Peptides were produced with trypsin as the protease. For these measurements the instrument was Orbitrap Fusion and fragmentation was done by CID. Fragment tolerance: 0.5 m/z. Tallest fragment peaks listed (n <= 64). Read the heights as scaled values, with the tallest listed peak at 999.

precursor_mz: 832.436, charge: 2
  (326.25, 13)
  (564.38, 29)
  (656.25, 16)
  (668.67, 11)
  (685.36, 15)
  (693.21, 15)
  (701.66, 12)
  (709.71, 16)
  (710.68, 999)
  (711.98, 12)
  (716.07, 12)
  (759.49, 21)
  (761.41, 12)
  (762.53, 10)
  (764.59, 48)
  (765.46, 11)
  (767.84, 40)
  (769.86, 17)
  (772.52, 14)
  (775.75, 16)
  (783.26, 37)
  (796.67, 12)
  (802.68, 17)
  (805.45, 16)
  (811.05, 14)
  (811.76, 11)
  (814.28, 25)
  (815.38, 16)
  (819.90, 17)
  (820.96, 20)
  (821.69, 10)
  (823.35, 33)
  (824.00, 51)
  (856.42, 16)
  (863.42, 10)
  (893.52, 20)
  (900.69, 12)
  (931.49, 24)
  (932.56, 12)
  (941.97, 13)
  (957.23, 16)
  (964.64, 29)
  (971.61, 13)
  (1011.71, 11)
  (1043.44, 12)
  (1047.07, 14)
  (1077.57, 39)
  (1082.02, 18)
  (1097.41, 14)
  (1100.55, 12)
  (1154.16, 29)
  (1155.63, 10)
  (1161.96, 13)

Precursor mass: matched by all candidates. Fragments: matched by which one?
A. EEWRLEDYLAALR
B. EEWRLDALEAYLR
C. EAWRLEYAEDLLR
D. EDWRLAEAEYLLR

D

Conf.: secure
Ions assigned:
- 564.38: y4
- 710.68: y11(2+)
- 764.59: y6
- 765.46: y6 isotope
- 767.84: y12(2+)
- 823.35: parent-H2O(2+)
- 964.64: y8
- 1077.57: y9